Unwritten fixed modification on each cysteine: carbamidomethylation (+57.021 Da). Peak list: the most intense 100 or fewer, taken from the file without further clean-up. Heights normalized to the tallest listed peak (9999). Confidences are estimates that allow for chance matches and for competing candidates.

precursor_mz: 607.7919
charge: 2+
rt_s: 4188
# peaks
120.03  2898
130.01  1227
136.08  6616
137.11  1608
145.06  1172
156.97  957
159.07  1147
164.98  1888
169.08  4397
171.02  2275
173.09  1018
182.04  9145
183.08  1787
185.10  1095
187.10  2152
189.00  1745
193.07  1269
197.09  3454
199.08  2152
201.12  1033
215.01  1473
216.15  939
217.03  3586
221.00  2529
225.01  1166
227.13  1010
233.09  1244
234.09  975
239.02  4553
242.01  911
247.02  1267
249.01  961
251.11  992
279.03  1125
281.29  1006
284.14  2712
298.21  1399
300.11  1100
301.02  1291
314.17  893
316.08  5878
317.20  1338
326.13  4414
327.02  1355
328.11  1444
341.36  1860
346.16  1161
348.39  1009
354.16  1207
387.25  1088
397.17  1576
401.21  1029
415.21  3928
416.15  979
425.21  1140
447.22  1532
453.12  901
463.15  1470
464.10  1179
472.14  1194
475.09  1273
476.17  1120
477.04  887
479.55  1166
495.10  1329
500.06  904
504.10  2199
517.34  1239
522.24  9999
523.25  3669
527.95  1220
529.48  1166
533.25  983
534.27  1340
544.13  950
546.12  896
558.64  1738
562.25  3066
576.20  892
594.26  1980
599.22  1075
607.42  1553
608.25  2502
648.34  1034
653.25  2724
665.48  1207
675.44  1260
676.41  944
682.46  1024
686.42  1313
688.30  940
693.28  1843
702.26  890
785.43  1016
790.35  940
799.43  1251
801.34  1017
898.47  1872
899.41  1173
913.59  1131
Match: TDVVFMPVSGY
Certainty: 0.99
Modifications: none | Elemental formula: C56H83N11O17S | Share of listed intensity explained: 40% | Bonds covered: 9 of 10 | Taxon: Saccharomyces cerevisiae | Observed mass: 1213.569 Da
Ion assignments:
120.03 immonium F
136.08 immonium Y
182.04 y1
189.00 a2
199.08 b2-H2O
217.03 b2
239.02 y2
316.08 b3
326.13 y3
397.17 b4-H2O
415.21 b4
416.15 b4 isotope
425.21 y4
522.24 y5
523.25 y5 isotope
562.25 b5
653.25 y6
693.28 b6
790.35 b7
899.41 y8

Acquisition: The sample analysed here came from Saccharomyces cerevisiae. Conditions of this sample: material: chromatin fraction. Protein digestion was performed with trypsin. Mass spectrometer: Orbitrap Fusion. Fragmentation method: HCD. Fragment tolerance: 0.5 m/z.